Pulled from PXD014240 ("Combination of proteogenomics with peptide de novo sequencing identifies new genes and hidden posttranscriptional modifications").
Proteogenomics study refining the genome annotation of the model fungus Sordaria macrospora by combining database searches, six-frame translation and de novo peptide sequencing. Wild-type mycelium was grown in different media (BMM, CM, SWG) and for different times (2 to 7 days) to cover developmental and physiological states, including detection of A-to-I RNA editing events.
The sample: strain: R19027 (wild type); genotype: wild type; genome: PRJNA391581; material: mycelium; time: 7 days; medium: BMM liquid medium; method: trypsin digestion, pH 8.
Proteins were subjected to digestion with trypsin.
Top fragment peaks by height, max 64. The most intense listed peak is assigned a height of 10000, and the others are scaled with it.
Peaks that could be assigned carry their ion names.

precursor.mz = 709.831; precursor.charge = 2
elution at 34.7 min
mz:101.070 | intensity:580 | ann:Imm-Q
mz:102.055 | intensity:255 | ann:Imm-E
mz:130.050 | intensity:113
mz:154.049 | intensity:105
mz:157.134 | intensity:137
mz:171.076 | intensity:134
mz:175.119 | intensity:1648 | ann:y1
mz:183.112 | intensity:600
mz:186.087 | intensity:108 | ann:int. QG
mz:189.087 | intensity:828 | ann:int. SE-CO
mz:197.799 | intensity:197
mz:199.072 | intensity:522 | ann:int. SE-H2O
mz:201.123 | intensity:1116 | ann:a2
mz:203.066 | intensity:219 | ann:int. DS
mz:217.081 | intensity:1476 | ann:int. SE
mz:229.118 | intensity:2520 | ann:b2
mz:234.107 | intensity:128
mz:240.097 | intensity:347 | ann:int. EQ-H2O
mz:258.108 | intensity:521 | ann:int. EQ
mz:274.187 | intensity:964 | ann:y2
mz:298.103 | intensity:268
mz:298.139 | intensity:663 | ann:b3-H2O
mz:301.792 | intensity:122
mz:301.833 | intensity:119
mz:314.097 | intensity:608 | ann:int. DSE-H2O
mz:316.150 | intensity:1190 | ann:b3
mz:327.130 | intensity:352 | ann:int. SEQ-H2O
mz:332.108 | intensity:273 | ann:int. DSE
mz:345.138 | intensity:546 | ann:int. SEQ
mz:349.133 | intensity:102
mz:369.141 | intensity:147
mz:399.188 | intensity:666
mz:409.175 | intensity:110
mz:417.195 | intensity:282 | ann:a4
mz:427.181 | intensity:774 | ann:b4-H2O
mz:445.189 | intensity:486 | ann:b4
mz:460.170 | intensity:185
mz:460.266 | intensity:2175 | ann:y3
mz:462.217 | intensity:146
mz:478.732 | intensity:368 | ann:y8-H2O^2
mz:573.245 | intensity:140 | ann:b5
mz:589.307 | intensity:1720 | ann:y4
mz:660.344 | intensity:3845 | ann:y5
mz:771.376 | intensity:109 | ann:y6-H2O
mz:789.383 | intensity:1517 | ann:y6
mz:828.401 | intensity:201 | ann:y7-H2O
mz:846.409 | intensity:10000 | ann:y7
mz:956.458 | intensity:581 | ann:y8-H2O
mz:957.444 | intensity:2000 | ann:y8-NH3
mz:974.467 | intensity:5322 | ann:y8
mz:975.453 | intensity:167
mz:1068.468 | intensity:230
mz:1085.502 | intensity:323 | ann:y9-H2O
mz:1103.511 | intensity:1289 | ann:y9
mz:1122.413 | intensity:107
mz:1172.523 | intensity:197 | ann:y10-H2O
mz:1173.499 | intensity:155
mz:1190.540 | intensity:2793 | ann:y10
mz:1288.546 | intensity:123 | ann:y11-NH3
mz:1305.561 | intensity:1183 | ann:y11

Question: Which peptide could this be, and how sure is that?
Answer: LDSEQGEAEWVR - 0.99

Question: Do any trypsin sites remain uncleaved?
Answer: No, none.

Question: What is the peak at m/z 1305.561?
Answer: The ion y11 gives the peak at m/z 1305.561; it corresponds to the last 11 residues (DSEQGEAEWVR), charge 1+.

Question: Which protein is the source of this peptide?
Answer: DHHA2 domain-containing protein (SMACR_01039, A0A8S8ZWZ5), residues 409 to 420.

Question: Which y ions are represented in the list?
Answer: y1, y2, y3, y4, y5, y6, y7, y8, y9, y10 and y11.